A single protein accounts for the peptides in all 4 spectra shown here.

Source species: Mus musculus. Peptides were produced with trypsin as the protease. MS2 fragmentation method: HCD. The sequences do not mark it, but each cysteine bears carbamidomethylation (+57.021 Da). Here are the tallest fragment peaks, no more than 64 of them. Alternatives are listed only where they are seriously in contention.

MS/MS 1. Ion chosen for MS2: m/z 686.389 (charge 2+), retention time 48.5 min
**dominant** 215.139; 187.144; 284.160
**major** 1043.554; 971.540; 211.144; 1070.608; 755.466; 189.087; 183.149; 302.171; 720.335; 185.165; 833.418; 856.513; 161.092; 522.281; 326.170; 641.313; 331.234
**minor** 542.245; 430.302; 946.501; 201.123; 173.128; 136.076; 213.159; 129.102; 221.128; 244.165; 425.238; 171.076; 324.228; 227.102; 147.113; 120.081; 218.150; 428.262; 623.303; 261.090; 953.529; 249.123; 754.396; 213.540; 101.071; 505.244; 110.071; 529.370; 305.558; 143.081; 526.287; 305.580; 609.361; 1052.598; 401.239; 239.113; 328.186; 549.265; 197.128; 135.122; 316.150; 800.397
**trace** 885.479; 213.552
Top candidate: TSIVDTPEVVLAK
Confidence in the match: 99%
Other contenders: none close
Interpreted peaks: {"284.160": "b3-H2O", "971.540": "y9", "1070.608": "y10", "755.466": "y7", "189.087": "b2", "302.171": "b3", "856.513": "y8", "161.092": "a2", "326.170": "internal-PEV", "331.234": "y3", "430.302": "y4", "201.123": "y2-NH3", "129.102": "y1-H2O", "425.238": "internal-PEVV", "171.076": "b2-H2O", "147.113": "y1", "218.150": "y2", "953.529": "y9-H2O", "529.370": "y5", "609.361": "internal-PEVVLA", "1052.598": "y10-H2O", "401.239": "b4", "328.186": "internal-IVD", "316.150": "internal-VDT"}

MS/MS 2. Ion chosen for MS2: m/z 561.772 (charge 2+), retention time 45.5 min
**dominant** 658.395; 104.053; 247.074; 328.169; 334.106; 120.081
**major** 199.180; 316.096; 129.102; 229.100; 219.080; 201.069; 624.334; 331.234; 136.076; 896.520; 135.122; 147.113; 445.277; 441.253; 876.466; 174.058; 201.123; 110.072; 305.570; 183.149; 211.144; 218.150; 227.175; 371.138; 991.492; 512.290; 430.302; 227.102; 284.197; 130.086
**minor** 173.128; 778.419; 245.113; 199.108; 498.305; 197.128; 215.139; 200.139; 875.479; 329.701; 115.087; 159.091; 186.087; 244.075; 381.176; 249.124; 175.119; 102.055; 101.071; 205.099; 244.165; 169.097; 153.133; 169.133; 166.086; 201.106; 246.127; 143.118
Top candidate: MDSMPMVLAK
Confidence in the match: 99%
Other contenders: none close
Interpreted peaks: {"658.395": "y6", "104.053": "Imm-M", "247.074": "b2", "328.169": "internal-PMV", "334.106": "b3", "316.096": "b3-H2O", "129.102": "y1-H2O", "219.080": "a2", "331.234": "y3", "147.113": "y1", "441.253": "internal-PMVL", "876.466": "y8", "201.123": "y2-NH3", "218.150": "y2", "991.492": "y9", "512.290": "internal-PMVLA", "430.302": "y4", "284.197": "internal-VLA", "130.086": "y1-NH3", "200.139": "y2-H2O", "329.701": "y6++"}

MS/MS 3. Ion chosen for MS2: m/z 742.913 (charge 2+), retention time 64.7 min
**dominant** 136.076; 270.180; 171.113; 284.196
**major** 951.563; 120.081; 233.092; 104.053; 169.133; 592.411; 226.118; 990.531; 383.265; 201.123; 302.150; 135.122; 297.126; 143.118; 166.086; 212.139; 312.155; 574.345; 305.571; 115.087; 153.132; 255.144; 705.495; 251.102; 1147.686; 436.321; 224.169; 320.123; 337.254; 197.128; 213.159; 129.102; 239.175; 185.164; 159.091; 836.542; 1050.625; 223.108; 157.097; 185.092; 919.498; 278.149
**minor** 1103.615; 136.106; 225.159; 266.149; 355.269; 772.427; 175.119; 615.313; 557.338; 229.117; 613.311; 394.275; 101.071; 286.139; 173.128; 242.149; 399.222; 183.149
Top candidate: YSSPVDMLGVVLAK[+6.0201]
Confidence in the match: 99%
Other contenders: none close
Interpreted peaks: {"136.076": "Imm-Y", "270.180": "internal-LGV", "284.196": "internal-VLA", "951.563": "y9", "233.092": "b2-H2O", "104.053": "Imm-M", "592.411": "y6", "383.265": "internal-VVLA", "135.122": "y1-H2O", "312.155": "internal-PVD", "574.345": "y11++", "153.132": "y1", "705.495": "y7", "251.102": "b2", "1147.686": "y11", "436.321": "y4", "224.169": "y2", "320.123": "b3-H2O", "337.254": "y3", "836.542": "y8", "1050.625": "y10", "223.108": "a2", "136.106": "y1-NH3"}

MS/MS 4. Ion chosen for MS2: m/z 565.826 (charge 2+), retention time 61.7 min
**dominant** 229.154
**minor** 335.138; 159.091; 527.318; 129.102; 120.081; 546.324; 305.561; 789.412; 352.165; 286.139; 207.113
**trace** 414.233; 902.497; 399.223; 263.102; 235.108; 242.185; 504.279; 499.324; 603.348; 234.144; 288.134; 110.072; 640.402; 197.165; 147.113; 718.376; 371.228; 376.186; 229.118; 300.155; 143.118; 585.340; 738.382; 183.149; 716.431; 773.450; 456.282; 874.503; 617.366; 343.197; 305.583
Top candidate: FDIKVDAIPL
Confidence in the match: 99%
Other contenders: none close
Interpreted peaks: {"229.154": "y2", "120.081": "Imm-F", "789.412": "b7", "286.139": "internal-VDA", "414.233": "internal-KVDA", "902.497": "b8", "399.223": "internal-VDAI", "263.102": "b2", "235.108": "a2", "242.185": "internal-IK", "504.279": "b4", "603.348": "b5", "718.376": "b6", "376.186": "b3", "229.118": "internal-DI", "300.155": "internal-DAI", "585.340": "b5-H2O", "456.282": "internal-DIKV", "874.503": "a8", "343.197": "internal-KVD"}

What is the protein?
Nebulin (Neb, A0A571BF58).